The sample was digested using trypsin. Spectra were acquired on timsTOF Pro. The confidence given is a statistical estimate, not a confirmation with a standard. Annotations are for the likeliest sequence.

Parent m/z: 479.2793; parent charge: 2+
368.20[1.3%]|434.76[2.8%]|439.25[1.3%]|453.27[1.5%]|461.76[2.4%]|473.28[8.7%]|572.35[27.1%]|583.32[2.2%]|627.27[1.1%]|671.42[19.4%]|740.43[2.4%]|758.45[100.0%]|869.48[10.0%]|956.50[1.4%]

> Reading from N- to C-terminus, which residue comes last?
Arginine (R).

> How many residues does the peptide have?
It contains 9 residues.

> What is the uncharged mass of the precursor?
Take the m/z, subtract 1.00728, multiply what remains by 2, and you get 956.544 Da.

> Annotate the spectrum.
473.28 y4, 572.35 y5 +V, 671.42 y6 +V, 758.45 y7 +S, 740.43 y7-18, 869.48 y8-17, 434.76 y8-18^2, 368.20 b4-18

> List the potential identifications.
#1 AQSVVNLAR - confident, 99%

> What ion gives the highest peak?
For m/z 758.45, the assignment is y7: the last 7 residues (SVVNLAR), charge 1+.

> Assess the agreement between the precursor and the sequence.
By calculation the m/z is 479.2774, which means an error of +3.9 ppm.

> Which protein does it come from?
ABC transporter domain-containing protein (L917_07220, W2LBQ6), residues 432 to 440 (other genes whose proteins hold it: 3).